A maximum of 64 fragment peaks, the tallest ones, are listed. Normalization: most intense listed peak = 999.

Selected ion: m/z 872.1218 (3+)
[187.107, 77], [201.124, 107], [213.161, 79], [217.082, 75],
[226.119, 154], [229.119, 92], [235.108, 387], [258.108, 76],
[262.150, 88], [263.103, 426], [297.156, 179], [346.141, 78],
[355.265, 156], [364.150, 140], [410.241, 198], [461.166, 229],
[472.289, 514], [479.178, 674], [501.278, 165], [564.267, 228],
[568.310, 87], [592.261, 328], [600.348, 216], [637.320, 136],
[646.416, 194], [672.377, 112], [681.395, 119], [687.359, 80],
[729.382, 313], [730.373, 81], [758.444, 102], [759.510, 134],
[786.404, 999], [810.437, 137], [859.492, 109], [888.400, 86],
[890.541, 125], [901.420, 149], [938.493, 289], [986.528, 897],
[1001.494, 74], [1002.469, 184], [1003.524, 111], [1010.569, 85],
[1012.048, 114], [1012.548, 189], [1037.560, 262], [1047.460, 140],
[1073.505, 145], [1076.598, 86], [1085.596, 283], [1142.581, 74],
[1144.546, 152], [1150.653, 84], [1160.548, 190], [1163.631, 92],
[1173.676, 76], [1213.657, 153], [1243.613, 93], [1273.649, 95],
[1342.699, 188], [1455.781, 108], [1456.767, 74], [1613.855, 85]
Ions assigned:
262.150  y2 +SR
472.289  y4 +PI
600.348  y5 +Q
729.382  y6 +E
786.404  y7 +G
986.528  y9 +IS
1085.596  y10 +V
1213.657  y11 +Q
1342.699  y12 +E
1455.781  y13 +L
1613.855  y15 +SA
1012.048  y19++
263.103  b2 +DF
364.150  b3 +T
479.178  b4 +D
592.261  b5 +I
1001.494  b9
1003.524  y19-NH3++
346.141  b3-H2O
461.166  b4-H2O
235.108  a2
564.267  a5
201.124  internal-LS
213.161  internal-VI
217.082  internal-TD
226.119  internal-PQ
229.119  internal-DI
258.108  internal-EQ
297.156  internal-PQA
410.241  internal-IPQA
568.310  internal-PQALSA
730.373  y6 isotope
1012.548  y19++ isotope
1456.767  y13 isotope
Match: DFTDIPQALSALEQVISGEQPISR
Reliability: 0.99
Modified residues: none | Molecular formula: C114H184N30O40 | Monoisotopic mass: 2613.3286 Da | Error: +5.7 ppm | Protein: Type VI secretion system membrane subunit TssM (tssM, A0A6L9JPD9) | Protein's organism: Photorhabdus laumondii | Stretches of unproven order: D1-F2, P6-L9, S10-A11, I16-S17, P21-I22, S23-R24

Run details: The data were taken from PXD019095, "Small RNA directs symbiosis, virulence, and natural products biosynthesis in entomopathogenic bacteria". The material is from Photorhabdus laumondii. Cleavage enzyme: trypsin. The spectra were recorded on Q Exactive.